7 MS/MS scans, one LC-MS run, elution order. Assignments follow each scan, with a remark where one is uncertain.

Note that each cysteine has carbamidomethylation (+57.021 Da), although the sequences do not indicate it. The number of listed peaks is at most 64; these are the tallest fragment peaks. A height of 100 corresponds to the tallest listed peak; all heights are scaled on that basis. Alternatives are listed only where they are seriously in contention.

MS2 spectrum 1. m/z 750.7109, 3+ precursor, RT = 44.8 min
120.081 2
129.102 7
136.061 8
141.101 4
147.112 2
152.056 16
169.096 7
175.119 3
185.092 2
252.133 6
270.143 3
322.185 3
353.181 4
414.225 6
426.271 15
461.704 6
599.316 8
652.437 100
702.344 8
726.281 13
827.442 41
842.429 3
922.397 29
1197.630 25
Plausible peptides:
1. RSSS[+79.9663]DLITLPATTPPCPTKK (prob. 0.35)
2. RS[+79.9663]SSDLITLPATTPPCPTKK (prob. 0.25)
3. RSS[+79.9663]SDLITLPATTPPCPTKK (prob. 0.25)
From protein: SH3 and PX domain-containing protein 2A (SH3PXD2A, Q5TCZ1); Taxon: Homo sapiens; Observed mass: 2249.111 Da
Peaks accounted for, assuming the first:
120.081 2 none
129.102 7 y1-H2O
136.061 8 none
141.101 4 int(PA-CO)
147.112 2 y1
152.056 16 none
169.096 7 int(PA)
175.119 3 none
185.092 2 none
252.133 6 int(PAT-H2O)
270.143 3 int(PAT)
322.185 3 none
353.181 4 none
414.225 6 y7^2
426.271 15 none
461.704 6 b8-H2O^2
599.316 8 y11^2
652.437 100 none
702.344 8 none
726.281 13 b6
827.442 41 y7
842.429 3 b8-H3PO4
922.397 29 b8-H2O
1197.630 25 y11

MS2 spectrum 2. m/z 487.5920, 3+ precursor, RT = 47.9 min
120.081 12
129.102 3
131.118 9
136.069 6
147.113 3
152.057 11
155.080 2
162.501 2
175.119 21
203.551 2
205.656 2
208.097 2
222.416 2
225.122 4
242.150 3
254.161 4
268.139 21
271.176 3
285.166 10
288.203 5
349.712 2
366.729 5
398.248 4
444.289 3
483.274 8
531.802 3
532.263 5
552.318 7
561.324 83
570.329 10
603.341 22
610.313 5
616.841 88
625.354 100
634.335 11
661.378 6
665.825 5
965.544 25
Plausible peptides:
1. LQRPPS[+79.9663]VDSIIR (prob. 0.95)
Mods: phosphorylation on S6; Calculated mass: 1459.7548 Da; From protein: Centrosome and spindle pole-associated protein 1 (CSPP1, Q1MSJ5); Taxon: Homo sapiens; Observed mass: 1459.754 Da; Stretches of unproven order: L1-Q2, P4-V7, D8-I10
Peaks accounted for:
120.081 12 none
129.102 3 none
131.118 9 none
136.069 6 none
147.113 3 none
152.057 11 none
155.080 2 none
162.501 2 none
175.119 21 y1
203.551 2 none
205.656 2 none
208.097 2 none
222.416 2 none
225.122 4 b2-NH3
242.150 3 b2
254.161 4 int(RP)
268.139 21 none
271.176 3 y2-NH3
285.166 10 int(QR)
288.203 5 y2
349.712 2 none
366.729 5 none
398.248 4 b3
444.289 3 none
483.274 8 y9-H3PO4^2
531.802 3 none
532.263 5 y9^2
552.318 7 none
561.324 83 y10-H3PO4^2
570.329 10 none
603.341 22 y5
610.313 5 y10^2
616.841 88 none
625.354 100 y11-H3PO4^2
634.335 11 none
661.378 6 b6-H3PO4
665.825 5 y11-NH3^2
965.544 25 y9-H3PO4

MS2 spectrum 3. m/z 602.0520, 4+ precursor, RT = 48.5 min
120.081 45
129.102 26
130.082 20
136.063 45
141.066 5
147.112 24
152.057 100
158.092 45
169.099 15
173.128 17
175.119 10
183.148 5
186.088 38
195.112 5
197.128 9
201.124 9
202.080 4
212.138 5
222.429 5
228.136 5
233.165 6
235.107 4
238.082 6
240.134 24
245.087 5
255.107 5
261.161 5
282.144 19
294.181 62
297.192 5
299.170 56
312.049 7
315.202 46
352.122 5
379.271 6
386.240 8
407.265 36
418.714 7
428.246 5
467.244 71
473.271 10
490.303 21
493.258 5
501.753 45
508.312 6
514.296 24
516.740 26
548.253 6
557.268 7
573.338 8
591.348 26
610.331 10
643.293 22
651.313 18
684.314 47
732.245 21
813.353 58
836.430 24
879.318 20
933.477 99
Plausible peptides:
1. NALPPVLTTVNGQS[+79.9663]PPEHSAPAK (prob. 0.99)
Mods: phosphorylation on S14; Calculated mass: 2404.1788 Da; From protein: La-related protein 1 (LARP1, Q6PKG0); Taxon: Homo sapiens; Observed mass: 2404.179 Da; Stretches of unproven order: N1-A2, P4-S14, P16-E17, P21-A22
Peaks accounted for:
120.081 45 none
129.102 26 y1-H2O
130.082 20 none
136.063 45 none
141.066 5 none
147.112 24 y1
152.057 100 none
158.092 45 a2
169.099 15 none
173.128 17 none
175.119 10 none
183.148 5 none
186.088 38 b2
195.112 5 int(PP)
197.128 9 int(PV)
201.124 9 y2-NH3
202.080 4 none
212.138 5 none
222.429 5 none
228.136 5 y5-H2O^2
233.165 6 none
235.107 4 none
238.082 6 none
240.134 24 int(APA)
245.087 5 none
255.107 5 none
261.161 5 none
282.144 19 b3-NH3
294.181 62 int(PPV)
297.192 5 y3-H2O
299.170 56 b3
312.049 7 none
315.202 46 y3
352.122 5 none
379.271 6 none
386.240 8 y4
407.265 36 int(LPPV)
418.714 7 y8^2
428.246 5 none
467.244 71 y9^2
473.271 10 y5
490.303 21 none
493.258 5 none
501.753 45 y10-H3PO4^2
508.312 6 int(PPVLT)
514.296 24 none
516.740 26 none
548.253 6 none
557.268 7 none
573.338 8 none
591.348 26 none
610.331 10 y6
643.293 22 none
651.313 18 y13-H3PO4^2
684.314 47 none
732.245 21 none
813.353 58 none
836.430 24 y8
879.318 20 none
933.477 99 y9

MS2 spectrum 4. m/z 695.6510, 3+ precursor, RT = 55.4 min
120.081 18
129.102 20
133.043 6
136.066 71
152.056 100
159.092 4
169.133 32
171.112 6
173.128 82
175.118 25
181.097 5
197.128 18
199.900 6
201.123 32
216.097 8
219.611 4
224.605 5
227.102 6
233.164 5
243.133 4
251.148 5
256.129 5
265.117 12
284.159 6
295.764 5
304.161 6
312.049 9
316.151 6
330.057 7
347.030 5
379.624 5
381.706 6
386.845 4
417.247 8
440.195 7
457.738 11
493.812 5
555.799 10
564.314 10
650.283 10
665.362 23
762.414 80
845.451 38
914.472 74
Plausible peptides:
1. TVDSQGPTPVCT[+79.9663]PTFLER (prob. 0.95)
Mods: phosphorylation on T12; Calculated mass: 2083.9286 Da; From protein: MKI67 FHA domain-interacting nucleolar phosphoprotein (NIFK, Q9BYG3); Taxon: Homo sapiens; Observed mass: 2083.931 Da; Stretches of unproven order: T1-V2, S4-T8, P9-T12
Peaks accounted for:
120.081 18 immonium F
129.102 20 none
133.043 6 immonium C(cam)
136.066 71 none
152.056 100 none
159.092 4 none
169.133 32 int(PV-CO)
171.112 6 none
173.128 82 a2
175.118 25 y1
181.097 5 none
197.128 18 int(PV)
199.900 6 none
201.123 32 b2
216.097 8 int(SQ)
219.611 4 none
224.605 5 none
227.102 6 none
233.164 5 none
243.133 4 int(LE)
251.148 5 none
256.129 5 int(GPT)
265.117 12 none
284.159 6 none
295.764 5 none
304.161 6 y2
312.049 9 none
316.151 6 b3
330.057 7 none
347.030 5 none
379.624 5 none
381.706 6 y6^2
386.845 4 none
417.247 8 y3
440.195 7 none
457.738 11 none
493.812 5 none
555.799 10 none
564.314 10 y4
650.283 10 y10^2
665.362 23 y5
762.414 80 y6
845.451 38 y7-H3PO4
914.472 74 none

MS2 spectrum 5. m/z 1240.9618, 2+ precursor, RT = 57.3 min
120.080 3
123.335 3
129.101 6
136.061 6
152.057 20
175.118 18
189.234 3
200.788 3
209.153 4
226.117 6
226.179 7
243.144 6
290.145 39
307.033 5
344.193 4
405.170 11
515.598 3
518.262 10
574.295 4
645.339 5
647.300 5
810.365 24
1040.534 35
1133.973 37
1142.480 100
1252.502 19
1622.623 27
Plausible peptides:
1. KNTFT[+79.9663]AWSDEES[+79.9663]DYEIDDR (prob. 0.50)
2. KNTFTAWS[+79.9663]DEES[+79.9663]DYEIDDR (prob. 0.40)
From protein: La-related protein 1 (LARP1, Q6PKG0); Taxon: Homo sapiens; Observed mass: 2479.909 Da
Peaks accounted for, assuming the first:
120.080 3 immonium F
123.335 3 none
129.101 6 none
136.061 6 none
152.057 20 none
175.118 18 y1
189.234 3 none
200.788 3 none
209.153 4 none
226.117 6 b2-NH3
226.179 7 none
243.144 6 b2
290.145 39 y2
307.033 5 none
344.193 4 b3
405.170 11 y3
515.598 3 none
518.262 10 y4
574.295 4 b5-H3PO4
645.339 5 b6-H3PO4
647.300 5 y5
810.365 24 y6
1040.534 35 none
1133.973 37 none
1142.480 100 none
1252.502 19 y10-H3PO4
1622.623 27 none

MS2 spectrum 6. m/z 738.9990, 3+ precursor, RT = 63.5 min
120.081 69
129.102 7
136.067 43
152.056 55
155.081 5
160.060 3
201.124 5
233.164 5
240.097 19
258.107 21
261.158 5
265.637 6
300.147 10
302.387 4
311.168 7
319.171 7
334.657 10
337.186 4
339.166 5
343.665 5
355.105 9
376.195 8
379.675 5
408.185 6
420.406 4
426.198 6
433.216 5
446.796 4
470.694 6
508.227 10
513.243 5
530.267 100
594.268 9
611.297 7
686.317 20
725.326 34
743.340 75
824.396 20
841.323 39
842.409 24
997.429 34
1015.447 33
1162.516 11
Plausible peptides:
1. QQVSWEQEFLVGSS[+79.9663]PGGSGR (prob. 0.90)
2. QQVSWEQEFLVGS[+79.9663]SPGGSGR (prob. 0.05)
Mods: phosphorylation on S14; Calculated mass: 2213.9743 Da; From protein: Spindlin interactor and repressor of chromatin-binding protein (SPINDOC, Q9BUA3); Taxon: Homo sapiens; Observed mass: 2213.975 Da; Stretches of unproven order: Q1-E8, G12-S14, S18-R20
Peaks accounted for, assuming the first:
120.081 69 immonium F
129.102 7 none
136.067 43 none
152.056 55 none
155.081 5 int(PG)
160.060 3 none
201.124 5 none
233.164 5 int(FL-CO)
240.097 19 b2-NH3
258.107 21 int(EQ)
261.158 5 int(FL)
265.637 6 y6^2
300.147 10 y7-H3PO4^2
302.387 4 none
311.168 7 none
319.171 7 y3
334.657 10 none
337.186 4 none
339.166 5 b3-NH3
343.665 5 y8-H3PO4^2
355.105 9 none
376.195 8 y4
379.675 5 none
408.185 6 none
420.406 4 none
426.198 6 b4-NH3
433.216 5 y5
446.796 4 none
470.694 6 y10^2
508.227 10 none
513.243 5 y6-NH3
530.267 100 y6
594.268 9 none
611.297 7 b5-H2O
686.317 20 y8-H3PO4
725.326 34 none
743.340 75 y9-H3PO4
824.396 20 none
841.323 39 y9
842.409 24 y10-H3PO4
997.429 34 b8-H2O
1015.447 33 b8
1162.516 11 b9

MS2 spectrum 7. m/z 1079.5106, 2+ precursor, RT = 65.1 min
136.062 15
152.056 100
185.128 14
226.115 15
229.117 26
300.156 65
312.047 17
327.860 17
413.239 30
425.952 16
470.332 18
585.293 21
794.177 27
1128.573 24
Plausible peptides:
1. AIDIYEQVGTNAMDS[+79.9663]PLLK (prob. 0.80)
2. AIDIYEQVGT[+79.9663]NAMDSPLLK (prob. 0.10)
From protein: Alpha-soluble NSF attachment protein (NAPA, P54920); Taxon: Homo sapiens; Observed mass: 2157.007 Da
Peaks accounted for, assuming the first:
136.062 15 none
152.056 100 none
185.128 14 b2
226.115 15 none
229.117 26 none
300.156 65 b3
312.047 17 none
327.860 17 none
413.239 30 b4
425.952 16 none
470.332 18 y4
585.293 21 none
794.177 27 none
1128.573 24 y11-H3PO4

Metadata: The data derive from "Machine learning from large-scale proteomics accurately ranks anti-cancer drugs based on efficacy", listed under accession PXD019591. Taxon: Homo sapiens. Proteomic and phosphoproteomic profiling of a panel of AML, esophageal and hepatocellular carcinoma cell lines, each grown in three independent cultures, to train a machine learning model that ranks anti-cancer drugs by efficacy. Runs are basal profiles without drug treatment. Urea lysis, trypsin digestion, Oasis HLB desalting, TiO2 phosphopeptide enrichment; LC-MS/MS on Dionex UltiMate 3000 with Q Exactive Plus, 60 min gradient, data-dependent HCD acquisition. Recorded for this sample: material: cancer cell line. Proteolysis was carried out with trypsin. The mass spectrometer was Q Exactive Plus.